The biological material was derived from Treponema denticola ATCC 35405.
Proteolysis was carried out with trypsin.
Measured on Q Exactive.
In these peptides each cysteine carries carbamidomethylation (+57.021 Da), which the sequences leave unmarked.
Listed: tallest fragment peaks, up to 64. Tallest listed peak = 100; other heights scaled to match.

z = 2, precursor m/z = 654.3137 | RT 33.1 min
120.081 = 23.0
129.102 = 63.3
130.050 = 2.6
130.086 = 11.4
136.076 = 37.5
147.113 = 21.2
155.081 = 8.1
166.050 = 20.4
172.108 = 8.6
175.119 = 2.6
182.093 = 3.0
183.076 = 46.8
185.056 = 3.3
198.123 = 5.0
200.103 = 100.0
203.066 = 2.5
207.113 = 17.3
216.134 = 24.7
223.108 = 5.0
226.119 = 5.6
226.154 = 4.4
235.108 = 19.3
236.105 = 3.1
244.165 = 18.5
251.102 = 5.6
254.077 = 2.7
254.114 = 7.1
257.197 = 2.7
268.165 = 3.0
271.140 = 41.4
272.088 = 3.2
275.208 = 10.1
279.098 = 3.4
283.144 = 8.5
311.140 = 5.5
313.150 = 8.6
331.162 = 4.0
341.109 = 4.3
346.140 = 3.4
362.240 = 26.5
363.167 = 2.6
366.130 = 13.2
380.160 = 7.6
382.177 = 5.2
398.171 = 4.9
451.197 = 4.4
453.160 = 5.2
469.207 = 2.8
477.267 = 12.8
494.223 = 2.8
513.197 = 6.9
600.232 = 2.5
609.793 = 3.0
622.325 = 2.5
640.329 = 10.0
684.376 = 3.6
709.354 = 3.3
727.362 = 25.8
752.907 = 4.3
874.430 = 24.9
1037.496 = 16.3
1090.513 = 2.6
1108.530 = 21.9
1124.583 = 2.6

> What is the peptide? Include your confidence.
#1 AQAYFSYDSKK (0.90)

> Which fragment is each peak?
200.10 b2 | 129.10 y1-H2O | 183.08 b2-NH3 | 271.14 b3 | 136.08 imm(Y) | 362.24 y3 | 727.36 y6 | 874.43 y7 | 216.13 internal SK | 120.08 imm(F) | 1108.53 y9 | 147.11 y1 | 235.11 internal AY | 207.11 internal AY-CO | 1037.50 y8 | 366.13 internal SYD | 477.27 y4 | 130.09 y1-NH3 | 275.21 y2 | 640.33 y5 | 172.11 a2 | 313.15 internal DSK-H2O | 283.14 internal YF-CO | 380.16 internal YFS-H2O | 254.11 b3-NH3 | 513.20 internal FSYD | 251.10 internal SY | 311.14 internal YF | 453.16 internal SYDS | 382.18 internal AYF | 198.12 internal SK-H2O | 223.11 internal SY-CO | 398.17 internal YFS | 331.16 internal DSK | 279.10 internal YD | 185.06 internal DS-H2O | 709.35 y6-H2O | 182.09 b2-H2O | 609.79 y10-H2O++ | 494.22 internal YDSK | 469.21 internal AYFS | 257.20 y2-H2O | 1090.51 y9-H2O | 363.17 internal QAY | 203.07 internal DS | 622.33 y5-H2O

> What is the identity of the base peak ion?
The peak at m/z 200.103 belongs to b2, i.e. the first 2 residues (AQ), charge 1+.

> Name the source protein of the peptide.
Pyruvate ferredoxin/flavodoxin oxidoreductase family protein (TDE_0665, Q73PY0), residues 457 to 467.

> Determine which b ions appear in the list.
b2 and b3.